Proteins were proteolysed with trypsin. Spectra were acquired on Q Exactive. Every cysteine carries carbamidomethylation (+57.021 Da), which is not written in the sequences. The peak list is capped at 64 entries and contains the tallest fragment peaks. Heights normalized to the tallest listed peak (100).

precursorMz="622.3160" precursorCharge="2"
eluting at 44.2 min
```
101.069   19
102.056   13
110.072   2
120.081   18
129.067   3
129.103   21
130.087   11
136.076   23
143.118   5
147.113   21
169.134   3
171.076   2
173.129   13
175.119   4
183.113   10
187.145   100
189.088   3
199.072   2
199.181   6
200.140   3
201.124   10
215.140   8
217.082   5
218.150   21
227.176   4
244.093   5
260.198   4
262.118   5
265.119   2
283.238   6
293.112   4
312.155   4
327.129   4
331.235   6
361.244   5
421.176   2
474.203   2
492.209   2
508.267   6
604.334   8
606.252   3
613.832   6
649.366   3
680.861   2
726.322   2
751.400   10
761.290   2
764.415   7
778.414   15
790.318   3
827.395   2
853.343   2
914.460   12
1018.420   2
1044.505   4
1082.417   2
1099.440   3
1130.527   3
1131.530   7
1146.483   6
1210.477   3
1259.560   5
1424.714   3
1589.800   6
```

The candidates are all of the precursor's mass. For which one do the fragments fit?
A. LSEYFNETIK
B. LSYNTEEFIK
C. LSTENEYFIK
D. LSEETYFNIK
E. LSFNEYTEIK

A; LSEYFNETIK.

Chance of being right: 99%
Ions assigned: immonium E at 102.056, immonium F at 120.081, y1-H2O at 129.103, y1-NH3 at 130.087, immonium Y at 136.076, y1 at 147.113, a2 at 173.129, b2-H2O at 183.113, b2 at 201.124, y2 at 260.198, b3-H2O at 312.155, y3 at 361.244, internal FNET at 492.209, y5 at 604.334, y6 at 751.400, y7 at 914.460, y9 at 1130.527